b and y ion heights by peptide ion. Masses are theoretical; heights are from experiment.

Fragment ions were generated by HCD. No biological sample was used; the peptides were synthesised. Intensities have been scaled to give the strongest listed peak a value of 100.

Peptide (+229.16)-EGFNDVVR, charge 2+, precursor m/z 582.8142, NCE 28
175.119;70% y1
274.187;5% y2
359.213;18% b1
373.256;100% y3
416.234;3% b2
488.283;2% y4
563.303;3% b3
602.326;1% y5
677.346;3% b4
792.373;40% b5
806.416;7% y7
891.441;13% b6
990.509;10% b7

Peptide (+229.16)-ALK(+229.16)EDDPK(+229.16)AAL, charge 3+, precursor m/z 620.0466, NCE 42
132.102;1% y1
203.139;1% y2
301.207;18% b1
414.291;11% b2
450.800;6% b4++
508.313;38% b5++
565.827;100% b6++
631.434;6% y4
722.924;2% y9++
728.487;78% y5
779.466;3% y10++
843.514;9% y6
900.592;1% b4
958.541;4% y7
1015.619;3% b5
1087.583;3% y8
1130.646;11% b6

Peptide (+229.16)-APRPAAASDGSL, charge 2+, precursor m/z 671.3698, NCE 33
132.102;3% y1
219.134;6% y2
276.155;1% y3
301.207;14% b1
397.248;2% b6++
432.766;2% b7++
476.282;2% b8++
478.214;1% y5
533.796;100% b9++
554.361;3% b3
562.307;9% b10++
605.823;20% b11++
788.378;1% y9
1041.532;4% y11

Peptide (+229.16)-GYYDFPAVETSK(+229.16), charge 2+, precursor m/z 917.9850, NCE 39
287.192;36% b1
376.276;14% y1
450.255;31% b2
463.308;14% y2
564.355;14% y3
613.318;13% b3
693.398;9% y4
728.345;100% b4
792.466;5% y5
863.504;3% y6
875.414;15% b5
960.556;10% y7
972.466;6% b6
1043.504;5% b7
1107.625;3% y8
1142.572;2% b8

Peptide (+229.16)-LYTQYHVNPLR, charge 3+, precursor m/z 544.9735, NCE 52
175.119;65% y1
288.203;6% y2
343.254;100% b1
385.256;22% y3
499.299;15% y4
506.318;60% b2
598.367;18% y5
607.365;33% b3
735.426;29% y6
898.489;5% y7

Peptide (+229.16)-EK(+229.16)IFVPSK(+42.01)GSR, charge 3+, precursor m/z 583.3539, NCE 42
175.119;39% y1
262.151;4% y2
319.172;10% y3
337.185;28% y6++
358.739;47% b2++
359.213;19% b1
415.281;60% b3++
488.815;100% b4++
538.349;42% b5++
576.310;13% y5
586.876;2% b6++
630.392;7% b7++
673.363;60% y6
695.424;8% y10++
715.445;2% b8++
716.471;6% b2
743.955;1% b9++
772.431;14% y7
787.471;5% b10++
829.555;4% b3
919.500;18% y8
976.623;8% b4
1032.584;8% y9
1075.692;5% b5